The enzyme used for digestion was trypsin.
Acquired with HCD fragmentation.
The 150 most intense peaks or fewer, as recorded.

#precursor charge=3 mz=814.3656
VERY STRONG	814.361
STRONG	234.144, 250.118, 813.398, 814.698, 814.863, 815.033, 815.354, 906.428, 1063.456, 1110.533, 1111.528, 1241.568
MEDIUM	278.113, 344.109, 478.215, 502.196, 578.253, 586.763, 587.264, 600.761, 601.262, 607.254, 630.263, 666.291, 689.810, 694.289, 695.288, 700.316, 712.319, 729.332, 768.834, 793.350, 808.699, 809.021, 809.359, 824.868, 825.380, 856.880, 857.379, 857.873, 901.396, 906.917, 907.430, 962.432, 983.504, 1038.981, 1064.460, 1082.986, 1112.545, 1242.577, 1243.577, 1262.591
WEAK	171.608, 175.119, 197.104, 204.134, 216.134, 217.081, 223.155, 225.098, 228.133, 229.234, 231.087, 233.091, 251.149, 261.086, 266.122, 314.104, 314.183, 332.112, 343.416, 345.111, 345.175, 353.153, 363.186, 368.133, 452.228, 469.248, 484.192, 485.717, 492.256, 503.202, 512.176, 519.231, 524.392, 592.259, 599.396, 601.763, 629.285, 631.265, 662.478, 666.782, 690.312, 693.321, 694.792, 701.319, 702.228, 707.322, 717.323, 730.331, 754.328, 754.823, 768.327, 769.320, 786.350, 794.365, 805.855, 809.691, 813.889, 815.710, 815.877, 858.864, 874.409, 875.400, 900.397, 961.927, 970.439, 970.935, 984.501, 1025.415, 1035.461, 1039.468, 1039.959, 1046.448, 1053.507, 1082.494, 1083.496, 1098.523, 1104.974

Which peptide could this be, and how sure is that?
1. NYSHQVGNYHMGFLVSEDESK (almost certain)

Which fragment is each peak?
234.14: y2; 363.19: y3; 478.22: y4; 607.25: y5; 694.29: y6; 793.35: y7; 906.43: y8; 1053.51: y9; 1110.53: y10; 1241.57: y11; 689.81: y12(2+); 856.88: y15(2+); 970.44: y17(2+); 1038.98: y18(2+); 1082.49: y19(2+); 278.11: b2; 502.20: b4; 630.26: b5; 729.33: b6; 786.35: b7; 900.40: b8; 1063.46: b9; 600.76: b10(2+); 666.29: b11(2+); 768.33: b13(2+); 824.87: b14(2+); 874.41: b15(2+); 216.13: y2-H2O; 345.18: y3-H2O; 961.93: y17-NH3(2+); 261.09: b2-NH3; 484.19: b4-H2O; 769.32: b7-NH3; 1046.45: b9-NH3; 250.12: a2; 1035.46: a9; 808.70: p-NH3(3+); 814.36: p(3+); 197.10: internal SH-CO; 217.08: internal SE; 225.10: internal SH; 228.13: internal QV; 266.12: internal HQ; 353.15: internal SHQ; 503.20: b4 M+1; 601.26: b10(2+) M+1; 601.76: b10(2+) M+2; 631.27: b5 M+1; 690.31: y12(2+) M+1; 695.29: y6 M+1; 730.33: b6 M+1; 814.70: p(3+) M+1; 815.03: p(3+) M+2; 857.38: y15(2+) M+1; 907.43: y8 M+1; 962.43: y17-NH3(2+) M+1; 970.94: y17(2+) M+1; 1064.46: b9 M+1; 1111.53: y10 M+1; 1242.58: y11 M+1; 1243.58: y11 M+2

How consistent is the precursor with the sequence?
The theoretical m/z is 814.3657, which gives an error of -0.2 ppm.

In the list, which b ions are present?
b2, b4, b5, b6, b7, b8, b9, b10, b11, b13, b14 and b15.

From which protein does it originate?
DNA mismatch repair protein Msh3 (MSH3, P20585), residues 1020 to 1040.